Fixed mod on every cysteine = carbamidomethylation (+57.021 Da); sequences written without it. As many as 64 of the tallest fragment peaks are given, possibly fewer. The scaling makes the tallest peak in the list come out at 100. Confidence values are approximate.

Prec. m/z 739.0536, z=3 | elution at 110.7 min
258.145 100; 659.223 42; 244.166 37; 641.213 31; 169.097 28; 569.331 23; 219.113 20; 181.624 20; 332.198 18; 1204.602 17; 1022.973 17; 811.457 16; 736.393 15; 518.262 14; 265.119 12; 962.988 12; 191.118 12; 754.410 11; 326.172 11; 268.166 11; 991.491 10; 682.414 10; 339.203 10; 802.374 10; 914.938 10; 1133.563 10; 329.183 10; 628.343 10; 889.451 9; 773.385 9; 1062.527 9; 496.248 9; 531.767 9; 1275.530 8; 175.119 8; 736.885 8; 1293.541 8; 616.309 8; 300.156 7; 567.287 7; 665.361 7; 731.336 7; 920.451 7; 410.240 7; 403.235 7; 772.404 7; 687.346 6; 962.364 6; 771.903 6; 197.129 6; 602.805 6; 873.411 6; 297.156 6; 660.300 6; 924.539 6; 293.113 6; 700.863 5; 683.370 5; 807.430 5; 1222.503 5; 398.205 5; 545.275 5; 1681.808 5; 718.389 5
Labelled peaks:
m/z 191.118: a2
m/z 219.113: b2
m/z 258.145: y3
m/z 268.166: int(APV)
m/z 300.156: int(LAD)
m/z 329.183: y4
m/z 332.198: b3
m/z 339.203: int(AAPV)
m/z 403.235: b4
m/z 410.240: int(PVAAA)
m/z 518.262: b5
m/z 545.275: int(PSAFAA)
m/z 773.385: b8
m/z 920.451: b9
m/z 991.491: b10
m/z 1062.527: b11
m/z 1133.563: b12
m/z 1204.602: b13
Sequences that fit:
* AFLADPSAFAAAAPVAAATTAAPAA, high, 99%
Mods: none
Chemical formula: C101H155N25O31
Bond coverage: 12 of 24
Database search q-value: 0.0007
Observed mass: 2214.139 Da

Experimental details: Sample source (organism): Cricetulus griseus. Conditions of this sample: strain: CHO-K1GS (non-antibody producing); material: cell pellet; medium: CD FortiCHO with 4 mM L-glutamine; treatment: cycloheximide before harvest; dose: 100 µg/ml for 5 min; time: 96 h (exponential phase). Digestion enzyme: trypsin. Which instrument and fragmentation? Orbitrap Eclipse and HCD.